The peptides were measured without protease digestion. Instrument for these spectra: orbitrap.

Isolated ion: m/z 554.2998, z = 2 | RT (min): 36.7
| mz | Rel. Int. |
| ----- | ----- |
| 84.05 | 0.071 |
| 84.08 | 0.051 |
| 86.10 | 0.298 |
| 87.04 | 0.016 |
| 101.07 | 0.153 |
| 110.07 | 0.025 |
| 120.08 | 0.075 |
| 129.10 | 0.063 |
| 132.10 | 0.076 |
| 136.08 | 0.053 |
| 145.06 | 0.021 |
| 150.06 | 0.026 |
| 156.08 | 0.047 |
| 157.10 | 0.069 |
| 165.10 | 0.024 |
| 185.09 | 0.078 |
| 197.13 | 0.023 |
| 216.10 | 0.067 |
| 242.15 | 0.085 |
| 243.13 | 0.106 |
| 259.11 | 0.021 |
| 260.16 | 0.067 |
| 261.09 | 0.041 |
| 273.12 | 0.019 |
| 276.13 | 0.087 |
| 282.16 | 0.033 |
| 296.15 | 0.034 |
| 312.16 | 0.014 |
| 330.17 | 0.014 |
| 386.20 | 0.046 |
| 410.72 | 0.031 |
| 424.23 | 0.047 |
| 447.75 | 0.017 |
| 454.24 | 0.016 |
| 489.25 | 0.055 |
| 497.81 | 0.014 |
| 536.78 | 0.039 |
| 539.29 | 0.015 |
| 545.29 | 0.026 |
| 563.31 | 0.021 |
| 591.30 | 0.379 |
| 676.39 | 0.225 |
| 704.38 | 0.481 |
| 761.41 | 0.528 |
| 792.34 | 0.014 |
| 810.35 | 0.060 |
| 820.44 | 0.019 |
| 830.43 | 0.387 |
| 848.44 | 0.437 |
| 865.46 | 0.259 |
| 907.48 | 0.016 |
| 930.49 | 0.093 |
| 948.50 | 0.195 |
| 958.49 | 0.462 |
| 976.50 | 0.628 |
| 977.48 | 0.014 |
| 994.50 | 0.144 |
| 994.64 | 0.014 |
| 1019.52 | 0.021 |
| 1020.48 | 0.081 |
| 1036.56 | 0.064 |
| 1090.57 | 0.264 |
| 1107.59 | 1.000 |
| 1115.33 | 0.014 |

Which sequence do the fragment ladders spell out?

A neutral mass of 1106.585 Da follows from the precursor at m/z 554.2998 with charge 2+.

In the y series, reading runs from the C-terminus and begins at water plus a proton (19.018):
y1 132.10: +113.08 = L/I
y2 260.16: +128.06 = Q
y ion 1036.56: +776.40 = an open gap
From the last y ion up to MH+: 71.03 = A

Reading from the N-terminal end, the b series starts at a proton (1.007):
b ion 454.24: +453.23 = an open gap
b ion 591.30: +137.06 = H
b ion 704.38: +113.08 = L/I
b ion 761.41: +57.03 = G
b ion 848.44: +87.03 = S
b ion 976.50: +128.06 = Q
From: last b ion; to: whole peptide (MH+ - H2O); difference: 113.08 = L/I

Joining the ladders at b 454.24 and y 1036.56: 382.20 = an open gap

The steps fix A{382.20}HLGSQL, where a mass stands for residues that they leave open. Mass does not tell L from I, so L stands for either.

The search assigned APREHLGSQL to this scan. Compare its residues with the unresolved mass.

382.20 = PRE (calculated 382.196)
The whole peptide comes to 1106.583 Da, against 1106.585 measured.

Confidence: 0.99
Peak assignments: immonium E-H2O = 84.05 | immonium L/I = 86.10 | immonium Q = 101.07 | immonium H = 110.07 | y1 = 132.10 | internal-GS = 145.06 | internal-SQ = 216.10 | y2-H2O = 242.15 | y2-NH3 = 243.13 | y2 = 260.16 | internal-GSQ = 273.12 | b5^2 = 296.15 | y3-NH3 = 330.17 | y4-H2O = 386.20 | b4 = 454.24 | a5 = 563.31 | b5 = 591.30 | a6 = 676.39 | b6 = 704.38 | b7 = 761.41 | a8 = 820.44 | b8-H2O = 830.43 | b8 = 848.44 | a9 = 948.50 | b9-H2O = 958.49 | b9 = 976.50 | y9-NH3 = 1019.52 | y9 = 1036.56 | p = 1107.59